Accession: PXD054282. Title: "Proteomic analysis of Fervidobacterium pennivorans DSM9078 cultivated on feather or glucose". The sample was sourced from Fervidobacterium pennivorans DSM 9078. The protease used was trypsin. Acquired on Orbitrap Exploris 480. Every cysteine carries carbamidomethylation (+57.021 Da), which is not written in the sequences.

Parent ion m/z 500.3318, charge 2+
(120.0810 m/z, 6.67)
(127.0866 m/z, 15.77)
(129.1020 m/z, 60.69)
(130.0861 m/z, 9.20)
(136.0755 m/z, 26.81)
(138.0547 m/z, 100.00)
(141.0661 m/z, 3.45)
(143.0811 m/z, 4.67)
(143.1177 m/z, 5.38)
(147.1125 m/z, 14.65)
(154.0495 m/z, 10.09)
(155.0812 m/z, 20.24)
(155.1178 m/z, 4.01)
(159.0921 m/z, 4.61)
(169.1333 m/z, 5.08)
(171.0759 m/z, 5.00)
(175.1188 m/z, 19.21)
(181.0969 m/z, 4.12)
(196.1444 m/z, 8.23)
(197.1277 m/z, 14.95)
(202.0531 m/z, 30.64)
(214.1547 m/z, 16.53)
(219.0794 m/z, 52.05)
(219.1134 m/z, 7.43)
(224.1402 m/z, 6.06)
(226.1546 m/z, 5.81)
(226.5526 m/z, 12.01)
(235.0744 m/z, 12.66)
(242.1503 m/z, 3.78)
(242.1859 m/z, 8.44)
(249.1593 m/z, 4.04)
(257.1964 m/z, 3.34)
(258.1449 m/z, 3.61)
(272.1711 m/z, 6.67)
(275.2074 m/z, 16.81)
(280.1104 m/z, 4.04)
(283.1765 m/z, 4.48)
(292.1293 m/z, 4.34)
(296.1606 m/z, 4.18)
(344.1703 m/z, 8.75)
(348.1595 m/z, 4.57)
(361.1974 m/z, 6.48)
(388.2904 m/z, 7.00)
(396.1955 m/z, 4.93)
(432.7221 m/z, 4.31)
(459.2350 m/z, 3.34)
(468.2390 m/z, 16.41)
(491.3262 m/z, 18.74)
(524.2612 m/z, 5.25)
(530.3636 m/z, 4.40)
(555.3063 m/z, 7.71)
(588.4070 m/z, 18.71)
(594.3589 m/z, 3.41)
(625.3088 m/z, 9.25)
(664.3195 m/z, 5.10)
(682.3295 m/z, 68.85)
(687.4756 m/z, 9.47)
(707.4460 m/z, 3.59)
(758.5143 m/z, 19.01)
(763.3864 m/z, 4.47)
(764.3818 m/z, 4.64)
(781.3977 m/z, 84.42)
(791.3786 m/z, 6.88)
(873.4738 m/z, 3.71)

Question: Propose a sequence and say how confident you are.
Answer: QLAVSLLKK [0.99]

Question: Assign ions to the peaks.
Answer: {"129.1020": "y1-H2O", "130.0861": "y1-NH3", "147.1125": "y1", "214.1547": "a2", "224.1402": "b2-H2O", "242.1503": "b2", "257.1964": "y2-H2O", "275.2074": "y2", "296.1606": "b3-NH3", "388.2904": "y3", "491.3262": "precursor-H2O 2+", "588.4070": "y5", "594.3589": "b6-H2O", "687.4756": "y6", "707.4460": "b7-H2O", "758.5143": "y7"}

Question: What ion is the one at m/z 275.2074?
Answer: Assignment for m/z 275.2074: y2, i.e. the last 2 residues (KK), charge 1+.

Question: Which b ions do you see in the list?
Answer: b2.

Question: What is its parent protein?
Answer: ABC-type dipeptide transport system, periplasmic component (Ferpe_1462, H9UDD8), residues 393 to 401.